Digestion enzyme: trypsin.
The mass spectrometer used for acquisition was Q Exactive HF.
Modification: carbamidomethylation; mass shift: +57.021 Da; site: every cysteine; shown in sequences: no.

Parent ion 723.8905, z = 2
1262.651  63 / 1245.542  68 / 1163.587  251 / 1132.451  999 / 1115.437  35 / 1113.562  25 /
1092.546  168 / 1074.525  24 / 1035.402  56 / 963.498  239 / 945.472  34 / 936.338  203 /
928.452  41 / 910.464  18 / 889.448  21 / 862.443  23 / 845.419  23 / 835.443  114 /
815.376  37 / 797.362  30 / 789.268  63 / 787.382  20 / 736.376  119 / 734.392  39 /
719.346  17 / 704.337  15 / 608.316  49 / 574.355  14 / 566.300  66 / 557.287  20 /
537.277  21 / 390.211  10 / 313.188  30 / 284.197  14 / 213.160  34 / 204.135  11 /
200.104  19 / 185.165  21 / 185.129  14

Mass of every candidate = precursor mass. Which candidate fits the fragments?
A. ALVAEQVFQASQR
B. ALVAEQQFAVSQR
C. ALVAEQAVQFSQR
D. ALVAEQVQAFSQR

D. Matching the b and y ions to the spectrum gives 9 for A, 8 for B, 9 for C and 11 for D.

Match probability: 99%
Annotated peaks:
ion	m/z
y3	390.211
y4	537.277
y5	608.316
y6	736.376
y7	835.443
y8	963.498
y9	1092.546
y10	1163.587
y11	1262.651
b2	185.129
b3	284.197
y6-NH3	719.346
y9-H2O	1074.525